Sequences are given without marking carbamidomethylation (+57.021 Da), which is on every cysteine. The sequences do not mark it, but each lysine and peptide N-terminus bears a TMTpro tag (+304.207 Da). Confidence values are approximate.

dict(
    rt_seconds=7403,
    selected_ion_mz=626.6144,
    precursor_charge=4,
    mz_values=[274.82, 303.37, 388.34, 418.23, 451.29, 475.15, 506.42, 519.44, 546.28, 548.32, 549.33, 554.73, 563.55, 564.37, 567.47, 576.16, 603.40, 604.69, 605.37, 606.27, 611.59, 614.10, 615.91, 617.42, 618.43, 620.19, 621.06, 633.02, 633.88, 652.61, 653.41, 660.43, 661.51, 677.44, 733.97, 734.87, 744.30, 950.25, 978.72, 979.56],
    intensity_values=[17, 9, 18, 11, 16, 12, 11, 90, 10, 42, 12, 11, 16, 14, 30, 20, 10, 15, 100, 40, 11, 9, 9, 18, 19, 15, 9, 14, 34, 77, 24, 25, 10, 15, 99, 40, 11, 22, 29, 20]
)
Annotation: 274.82 y2++, 303.37 y3++, 418.23 b1, 451.29 y1, 519.44 y4++, 548.32 y2, 549.33 y2 isotope, 554.73 b7-H2O++, 576.16 y5++, 605.37 y3, 606.27 y3 isotope, 620.19 b8++, 633.02 y6++, 677.44 b9++, 733.97 b10++, 950.25 b11++, 978.72 b12++
Call: ISM(+15.99)PDFDLNLKGPK
ID confidence: strong, 95%
Also possible: none
Modifications: oxidation on M3; Chemical formula: C95[13C]21H190N20[15N]6O31S; Precursor mass error: -2.1 ppm; Protein match: Neuroblast differentiation-associated protein AHNAK (AHNAK, Q09666); Protein positions: 3671-3684; Taxon: Homo sapiens; Neutral mass: 2502.428 Da; Stretches of unproven order: S2-L8

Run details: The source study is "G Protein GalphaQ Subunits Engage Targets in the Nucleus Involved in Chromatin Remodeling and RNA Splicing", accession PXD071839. Sample: Homo sapiens. Sample conditions: strain: HEK293A; material: cells; extract: streptavidin pulldown of biotinylated proteins; multiplexed conditions: Galphaq(Q209L)-TurboID, Galphaq(wild type)-TurboID, TurboID-CaaX control. The enzyme used for digestion was trypsin. The peptide ions were fragmented by CID; the mass spectrometer was Orbitrap Fusion. MS2 resolution: low (0.5 m/z tolerance).